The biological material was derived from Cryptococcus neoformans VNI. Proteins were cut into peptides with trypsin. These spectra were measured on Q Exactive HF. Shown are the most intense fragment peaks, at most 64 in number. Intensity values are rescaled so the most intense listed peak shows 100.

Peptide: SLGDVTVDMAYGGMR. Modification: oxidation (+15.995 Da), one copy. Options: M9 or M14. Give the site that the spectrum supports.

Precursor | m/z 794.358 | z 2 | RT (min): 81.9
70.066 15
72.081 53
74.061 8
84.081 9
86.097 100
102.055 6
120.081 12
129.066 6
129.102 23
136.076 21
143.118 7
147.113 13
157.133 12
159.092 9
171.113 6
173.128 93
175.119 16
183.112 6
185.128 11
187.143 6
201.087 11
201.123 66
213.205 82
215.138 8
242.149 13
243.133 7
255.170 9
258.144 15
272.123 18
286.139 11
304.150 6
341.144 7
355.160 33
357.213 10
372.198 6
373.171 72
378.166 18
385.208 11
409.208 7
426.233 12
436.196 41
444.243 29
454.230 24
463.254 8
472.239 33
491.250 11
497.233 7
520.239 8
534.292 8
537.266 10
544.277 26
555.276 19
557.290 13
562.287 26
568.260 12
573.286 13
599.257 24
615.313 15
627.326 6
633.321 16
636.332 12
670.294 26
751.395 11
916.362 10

It is on M14, making the peptide SLGDVTVDMAYGGM(ox)R. Modification at M14 explains y4 at 436.196, y5 at 599.257 and y6 at 670.294; modification at M9 does not.

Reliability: 99%
Fragment matches: immonium V = 72.08, immonium T = 74.06, immonium L/I = 86.10, immonium Y = 136.08, int(LG-CO) = 143.12, int(LG) = 171.11, a2 = 173.13, y1 = 175.12, b2-H2O = 183.11, b2 = 201.12, b3 = 258.14, int(GDV) = 272.12, int(LGD) = 286.14, b4-H2O = 355.16, y4-CH4SO = 372.20, b4 = 373.17, int(LGDV) = 385.21, y4 = 436.20, a5 = 444.24, b5-H2O = 454.23, b5 = 472.24, b6-H2O = 555.28, b6 = 573.29, y5 = 599.26, y6 = 670.29, y8 = 916.36